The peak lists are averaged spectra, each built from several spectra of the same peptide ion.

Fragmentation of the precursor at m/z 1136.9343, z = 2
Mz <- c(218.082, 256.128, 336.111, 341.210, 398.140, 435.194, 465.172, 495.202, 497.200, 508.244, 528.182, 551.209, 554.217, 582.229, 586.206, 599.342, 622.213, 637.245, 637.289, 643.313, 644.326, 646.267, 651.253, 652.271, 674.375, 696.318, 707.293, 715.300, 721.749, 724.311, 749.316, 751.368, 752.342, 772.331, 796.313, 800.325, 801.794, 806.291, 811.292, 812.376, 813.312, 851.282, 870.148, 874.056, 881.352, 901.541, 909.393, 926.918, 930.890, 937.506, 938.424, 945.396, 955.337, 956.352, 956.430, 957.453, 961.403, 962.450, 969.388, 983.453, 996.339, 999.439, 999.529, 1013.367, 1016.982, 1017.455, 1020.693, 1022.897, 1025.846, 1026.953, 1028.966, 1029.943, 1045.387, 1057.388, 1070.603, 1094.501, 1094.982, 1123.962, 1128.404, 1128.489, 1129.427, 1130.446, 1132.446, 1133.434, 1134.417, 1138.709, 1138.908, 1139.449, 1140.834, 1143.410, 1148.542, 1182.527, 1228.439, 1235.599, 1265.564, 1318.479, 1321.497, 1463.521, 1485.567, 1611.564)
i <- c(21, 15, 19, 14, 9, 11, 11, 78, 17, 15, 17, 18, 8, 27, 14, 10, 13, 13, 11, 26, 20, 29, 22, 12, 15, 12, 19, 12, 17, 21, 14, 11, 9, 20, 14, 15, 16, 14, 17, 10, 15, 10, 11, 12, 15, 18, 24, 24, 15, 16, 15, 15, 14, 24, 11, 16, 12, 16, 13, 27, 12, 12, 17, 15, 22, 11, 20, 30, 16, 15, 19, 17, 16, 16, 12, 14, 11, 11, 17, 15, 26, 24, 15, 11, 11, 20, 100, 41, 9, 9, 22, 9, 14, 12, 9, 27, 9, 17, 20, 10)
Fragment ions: {"y3": 435.194, "y5": 651.253, "y6": 811.292, "y8": 1045.387, "y9": 1132.446, "y11": 1318.479, "b3": 336.111, "b5": 551.209, "b8": 955.337, "b11": 1228.439, "y10-H2O 2+": 622.213, "b6-H2O": 646.267, "b7-H2O": 806.291, "parent-NH3 2+": 1128.404, "y9 isotope": 1133.434}
Matches: {"YGDQSIC(cam)MGESSFC(cam)TDMER": "high"}
Modified residues: carbamidomethylation on C7 and carbamidomethylation on C14 | Formula: C90H137N25O36S4 | Matched intensity: 15% | Order taken from the database: Y1-D3, Q4-S5, I6-M8, G9-E10, S12-F13, T15-D16, M17-R19

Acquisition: The biological material was derived from Zea mays. Acquired with CID fragmentation.